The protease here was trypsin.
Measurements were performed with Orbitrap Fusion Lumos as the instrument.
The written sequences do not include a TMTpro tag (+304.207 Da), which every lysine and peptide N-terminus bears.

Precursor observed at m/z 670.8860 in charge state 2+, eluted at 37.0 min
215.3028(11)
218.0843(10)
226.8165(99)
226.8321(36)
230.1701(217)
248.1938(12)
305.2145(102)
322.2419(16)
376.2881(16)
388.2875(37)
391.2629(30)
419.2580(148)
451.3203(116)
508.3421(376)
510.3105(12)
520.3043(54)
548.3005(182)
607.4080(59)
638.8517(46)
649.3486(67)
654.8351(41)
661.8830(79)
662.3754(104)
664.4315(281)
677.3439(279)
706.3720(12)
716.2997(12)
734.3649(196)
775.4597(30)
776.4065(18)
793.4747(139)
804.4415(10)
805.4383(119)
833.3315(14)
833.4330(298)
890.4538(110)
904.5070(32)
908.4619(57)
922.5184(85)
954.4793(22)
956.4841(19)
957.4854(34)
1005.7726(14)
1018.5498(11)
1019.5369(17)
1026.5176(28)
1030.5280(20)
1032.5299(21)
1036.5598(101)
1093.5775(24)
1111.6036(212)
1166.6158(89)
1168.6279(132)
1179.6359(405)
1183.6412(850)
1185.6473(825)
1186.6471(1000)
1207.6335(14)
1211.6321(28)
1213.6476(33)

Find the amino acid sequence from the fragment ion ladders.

For the precursor at m/z 670.8860 in charge state 2+, the neutral mass is 1339.757 Da.

y fragments, read from the C-terminus, starting with one water and one proton (19.018):
y1 451.3203: +432.3025 = K(+304.21)
y2 508.3421: +57.0218 = G
y3 607.4080: +99.0659 = V
y4 664.4315: +57.0235 = G
y5 793.4747: +129.0432 = E
y6 922.5184: +129.0437 = E
Beyond the last y ion, up to the whole peptide (MH+): 418.25 = N with the terminal +304.21

b series (read from the N-terminus; start 1.007, a proton):
b1 419.2580: +418.2507 = N with the terminal +304.21
b2 548.3005: +129.0425 = E
b3 677.3439: +129.0434 = E
b4 734.3649: +57.0210 = G
b5 833.4330: +99.0681 = V
b6 890.4538: +57.0208 = G
What remains between the final b ion and the whole peptide (MH+, less water)? 432.30 = K(+304.21)

Match: NEEGVGK, calculated mass 1339.759 Da.

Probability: 0.99
Fragment assignments: 305.2145 -> cleaved tag; 391.2629 -> a1; 419.2580 -> b1; 451.3203 -> y1; 508.3421 -> y2; 520.3043 -> a2; 548.3005 -> b2; 607.4080 -> y3; 649.3486 -> a3; 661.8830 -> prec-H2O 2+; 662.3754 -> prec-NH3 2+; 664.4315 -> y4; 677.3439 -> b3; 706.3720 -> a4; 734.3649 -> b4; 775.4597 -> y5-H2O; 793.4747 -> y5; 805.4383 -> a5; 833.4330 -> b5; 890.4538 -> b6; 904.5070 -> y6-H2O; 922.5184 -> y6